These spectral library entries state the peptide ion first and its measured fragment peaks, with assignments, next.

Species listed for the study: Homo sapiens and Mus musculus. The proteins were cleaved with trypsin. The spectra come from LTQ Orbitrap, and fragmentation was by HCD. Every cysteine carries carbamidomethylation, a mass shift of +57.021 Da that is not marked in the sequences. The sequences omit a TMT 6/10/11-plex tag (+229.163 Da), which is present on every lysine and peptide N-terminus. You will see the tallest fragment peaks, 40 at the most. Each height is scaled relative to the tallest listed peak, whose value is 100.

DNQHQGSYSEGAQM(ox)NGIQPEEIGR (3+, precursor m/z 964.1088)
```text
• 110.071 32 immonium H
• 136.075 16 immonium Y
• 158.092 15 y1-NH3
• 175.119 46 y1
• 215.113 14 y2-NH3
• 227.102 19 internal-PE
• 230.170 49 whole tag
• 232.140 27 y2
• 345.197 24 b1
• 345.224 36 y3
• 348.685 22
• 356.145 38 internal-PEE
• 362.682 23 b4^2+
• 371.195 24
• 376.275 33
• 426.711 34 b5^2+
• 455.222 29 b6^2+
• 459.239 33 b2
• 474.266 26 y4
• 476.266 25
• 489.732 32 b7-H2O^2+
• 498.737 19 b7^2+
• 559.303 42 a3
• 587.297 100 b3
• 614.779 15 b9-H2O^2+
• 696.361 39 a4
• 700.360 93 y6
• 716.816 16 b11^2+
• 724.356 72 b4
• 810.407 13 y7-H2O
• 811.394 23 y7-NH3
• 828.418 22 y7
• 852.414 28 b5
• 909.435 14 b6
• 921.425 21
• 946.510 14
• 947.406 20
• 998.523 25 y9
• 1112.566 26 y10
• 1195.603 18 y11-CH4SO
```
How sure: firm, 99%

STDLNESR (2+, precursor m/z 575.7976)
```text
• 110.071 5
• 112.087 6 immonium R-NH3
• 116.071 6
• 158.092 20 y1-NH3
• 175.119 48 y1
• 178.348 10
• 188.159 4
• 217.082 4 internal-TD
• 228.134 6 internal-LN
• 230.170 37 whole tag
• 244.092 6 internal-NE
• 245.124 14 y2-NH3
• 262.151 72 y2
• 289.207 7 a1
• 317.202 10 b1
• 413.264 4
• 418.250 8 b2
• 445.228 8
• 445.562 6
• 461.292 6
• 488.210 8 y4-NH3
• 505.235 5 y4
• 531.287 7
• 533.277 100 b3
• 543.790 7
• 566.793 7 parent-H2O^2+
• 600.309 4 y5-H2O
• 618.319 58 y5
• 646.360 29 b4
• 732.408 7 a5
• 733.346 6 y6
• 760.402 35 b5
• 834.393 8 y7
• 861.450 11 a6
• 889.444 16 b6
• 921.424 10
• 975.439 10
• 978.449 6
• 992.462 26
• 995.472 18
```
How sure: firm, 99%

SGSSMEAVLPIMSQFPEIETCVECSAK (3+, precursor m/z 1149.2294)
```text
• 178.350 30
• 183.149 30 internal-LP-CO
• 199.107 11 internal-PE-CO
• 211.143 30 internal-LP
• 216.097 6 internal-SQ
• 227.102 29 internal-PE
• 230.170 28 whole tag
• 340.186 9 internal-PEI
• 342.183 9 internal-PIM
• 376.275 29 y1
• 404.688 8
• 411.205 5
• 429.215 5 internal-PIMS
• 440.206 13
• 447.312 12 y2
• 461.255 6 b3
• 469.228 8 internal-PEIE
• 489.740 8
• 534.344 16 y3
• 548.286 16 b4
• 602.371 6
• 651.332 6 a5
• 679.325 14 b5
• 694.372 23 y4
• 780.372 7 a6
• 808.368 56 b6
• 823.415 19 y5
• 851.410 8 a7
• 879.405 100 b7
• 922.484 9 y6
• 950.478 12 a8
• 978.473 83 b8
• 1082.513 9 y7
• 1091.557 57 b9
• 1183.561 13 y8
• 1301.690 5 b11
• 1312.601 8 y9
• 1313.603 9 y9 iso1
• 1651.786 8 y12
• 1652.783 13 y12 iso1
```
How sure: firm, 99%